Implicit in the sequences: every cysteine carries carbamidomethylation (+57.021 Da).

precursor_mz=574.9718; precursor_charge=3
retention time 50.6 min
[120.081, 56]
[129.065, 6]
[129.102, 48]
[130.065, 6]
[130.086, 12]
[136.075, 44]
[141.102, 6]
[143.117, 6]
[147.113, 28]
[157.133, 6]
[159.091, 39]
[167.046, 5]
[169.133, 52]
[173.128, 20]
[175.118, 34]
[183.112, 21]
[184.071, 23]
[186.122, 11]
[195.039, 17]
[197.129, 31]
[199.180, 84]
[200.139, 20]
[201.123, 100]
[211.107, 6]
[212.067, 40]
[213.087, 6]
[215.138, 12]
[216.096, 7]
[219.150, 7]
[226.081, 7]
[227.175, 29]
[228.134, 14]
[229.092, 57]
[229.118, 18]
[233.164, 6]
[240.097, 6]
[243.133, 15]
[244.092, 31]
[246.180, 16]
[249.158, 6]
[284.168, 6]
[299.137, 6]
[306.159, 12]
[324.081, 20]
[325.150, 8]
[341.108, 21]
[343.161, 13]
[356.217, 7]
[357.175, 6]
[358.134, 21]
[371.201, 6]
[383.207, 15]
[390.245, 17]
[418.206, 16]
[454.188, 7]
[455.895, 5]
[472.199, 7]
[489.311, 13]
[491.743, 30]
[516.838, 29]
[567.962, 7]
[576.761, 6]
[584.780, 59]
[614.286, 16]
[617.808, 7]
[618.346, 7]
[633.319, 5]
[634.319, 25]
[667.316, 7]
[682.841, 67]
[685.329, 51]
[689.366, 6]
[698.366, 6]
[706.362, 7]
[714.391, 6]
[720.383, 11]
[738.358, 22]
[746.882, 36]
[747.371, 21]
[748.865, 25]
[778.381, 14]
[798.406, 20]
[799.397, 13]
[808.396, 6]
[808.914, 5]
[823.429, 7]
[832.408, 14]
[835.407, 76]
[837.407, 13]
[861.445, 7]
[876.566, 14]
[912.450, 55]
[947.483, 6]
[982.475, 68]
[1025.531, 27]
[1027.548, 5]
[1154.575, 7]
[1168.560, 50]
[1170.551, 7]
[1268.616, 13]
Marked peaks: 129.102 (y1-H2O+), 130.086 (y1-NH3+), 147.113 (y1+), 199.180 (a2+), 227.175 (b2+), 284.168 (y2+), 299.137 (y5-NH3++), 325.150 (int EVN-H2O), 343.161 (int EVN), 356.217 (b3+), 357.175 (int NEI), 371.201 (y3+), 472.199 (int EVNE), 614.286 (y5+), 667.316 (y6-H2O+), 685.329 (y6+), 698.366 (b6+), 748.865 (y13++), 798.406 (y7+), 912.450 (y8+), 1025.531 (y9+), 1154.575 (y10+), 1268.616 (y11+)
Possible identities:
- IIEVNEINIANESHK (99%)
Molecular formula: C74H123N21O26
Matched intensity: 24%
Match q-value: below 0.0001
Taxon: Nasonia vitripennis
Another precursor seems to contribute: NNEPVWFGCEVSKR (3+), giving 175.118 (y1+), 229.092 (b2+), 358.134 (b3+), 390.245 (y3+), 489.311 (y4+), 778.381 (y6+), 835.407 (y7+), 982.475 (y8+)

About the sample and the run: The sample analysed here came from Nasonia vitripennis. Enzyme used for proteolysis: trypsin. MS used: Q Exactive HF.